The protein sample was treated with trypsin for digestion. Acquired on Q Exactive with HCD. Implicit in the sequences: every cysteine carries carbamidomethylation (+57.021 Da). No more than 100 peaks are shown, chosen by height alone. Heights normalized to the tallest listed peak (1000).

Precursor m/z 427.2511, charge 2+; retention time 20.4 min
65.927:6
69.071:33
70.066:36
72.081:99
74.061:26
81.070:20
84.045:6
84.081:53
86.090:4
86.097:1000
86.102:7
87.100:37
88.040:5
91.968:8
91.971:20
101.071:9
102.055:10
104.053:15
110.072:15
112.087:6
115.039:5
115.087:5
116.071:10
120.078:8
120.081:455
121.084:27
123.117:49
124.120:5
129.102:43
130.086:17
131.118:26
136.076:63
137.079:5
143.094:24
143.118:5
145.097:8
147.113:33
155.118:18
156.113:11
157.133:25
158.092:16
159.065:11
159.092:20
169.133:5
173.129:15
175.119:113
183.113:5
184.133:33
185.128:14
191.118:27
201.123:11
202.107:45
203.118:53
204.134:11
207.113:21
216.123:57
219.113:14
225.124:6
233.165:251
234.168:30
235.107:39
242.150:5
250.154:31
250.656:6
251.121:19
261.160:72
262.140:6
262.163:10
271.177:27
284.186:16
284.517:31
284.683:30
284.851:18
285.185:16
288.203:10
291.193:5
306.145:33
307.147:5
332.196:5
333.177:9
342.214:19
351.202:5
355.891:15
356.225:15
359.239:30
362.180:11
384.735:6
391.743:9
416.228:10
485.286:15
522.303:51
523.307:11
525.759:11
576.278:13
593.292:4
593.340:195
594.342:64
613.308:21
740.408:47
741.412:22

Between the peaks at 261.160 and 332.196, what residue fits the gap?
For a gap of 71.036, the match is alanine (A), with residue mass 71.037.

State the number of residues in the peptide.
Its length is 7 residues.

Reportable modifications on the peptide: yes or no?
No reportable modification.

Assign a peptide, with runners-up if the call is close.
IFAYAIR, probability 0.95

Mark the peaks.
{"175.119": "y1+", "288.203": "y2+", "359.239": "y3+", "522.303": "y4+", "593.340": "y5+", "740.408": "y6+", "261.160": "b2+", "332.196": "b3+", "158.092": "y1-NH3+", "271.177": "y2-NH3+", "342.214": "y3-NH3+", "233.165": "a2+", "157.133": "AI-CO internal", "185.128": "AI internal", "191.118": "FA-CO internal", "207.113": "AY-CO internal", "219.113": "FA internal", "235.107": "AY internal", "306.145": "AYA internal", "86.097": "imm(L/I)", "112.087": "imm(R-NH3)", "120.081": "imm(F)", "136.076": "imm(Y)", "87.100": "imm(L/I) 13C", "121.084": "imm(F) 13C", "137.079": "imm(Y) 13C", "234.168": "a2+ 13C", "262.163": "b2+ 13C", "307.147": "AYA internal 13C", "523.307": "y4+ 13C", "594.342": "y5+ 13C", "741.412": "y6+ 13C"}

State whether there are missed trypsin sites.
Count: 0.

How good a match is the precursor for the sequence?
Expected m/z 427.2502; deviation +2.2 ppm.

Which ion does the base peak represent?
At m/z 86.097: imm(L/I), corresponding to the immonium ion of leucine or isoleucine.